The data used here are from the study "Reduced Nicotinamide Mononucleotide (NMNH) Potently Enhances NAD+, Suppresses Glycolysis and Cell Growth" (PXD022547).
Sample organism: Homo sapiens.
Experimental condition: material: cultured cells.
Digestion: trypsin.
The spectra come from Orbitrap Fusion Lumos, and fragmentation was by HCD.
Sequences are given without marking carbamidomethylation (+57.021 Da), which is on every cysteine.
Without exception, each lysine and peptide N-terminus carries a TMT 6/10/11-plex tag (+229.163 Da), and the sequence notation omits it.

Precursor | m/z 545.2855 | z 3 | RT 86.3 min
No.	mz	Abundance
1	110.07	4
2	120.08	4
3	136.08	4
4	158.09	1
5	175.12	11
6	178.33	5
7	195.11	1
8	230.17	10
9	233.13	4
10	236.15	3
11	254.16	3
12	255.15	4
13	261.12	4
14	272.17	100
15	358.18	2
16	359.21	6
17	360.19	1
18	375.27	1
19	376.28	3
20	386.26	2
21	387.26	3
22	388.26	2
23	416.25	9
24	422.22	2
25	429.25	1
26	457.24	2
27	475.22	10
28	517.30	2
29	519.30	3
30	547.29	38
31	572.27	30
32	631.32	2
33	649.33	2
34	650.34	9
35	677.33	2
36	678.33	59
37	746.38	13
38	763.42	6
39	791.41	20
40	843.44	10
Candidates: {"WMMIPPYVDPR": "99%"}
Error: -0.8 ppm; Bond coverage: 8 of 10; Protein: Protein PRRC2A (PRRC2A, P48634); Protein positions: 723-733
What each peak is: immonium Y = 136.08 | y(1)-17 = 158.09 | y(1) = 175.12 | PP internal = 195.11 | cleaved tag = 230.17 | PY-28 internal = 233.13 | y(2)-18 = 254.16 | y(2)-17 = 255.15 | PY internal = 261.12 | y(2) = 272.17 | PPY internal = 358.18 | PYV internal = 360.19 | a(1) = 388.26 | b(1) = 416.25 | y(7)^2 = 422.22 | PPYV internal = 457.24 | PYVD internal = 475.22 | a(2) = 519.30 | b(2) = 547.29 | PPYVD internal = 572.27 | y(5)-18 = 631.32 | y(5) = 649.33 | a(3) = 650.34 | b(3) = 678.33 | y(6) = 746.38 | a(4) = 763.42 | b(4) = 791.41 | y(7) = 843.44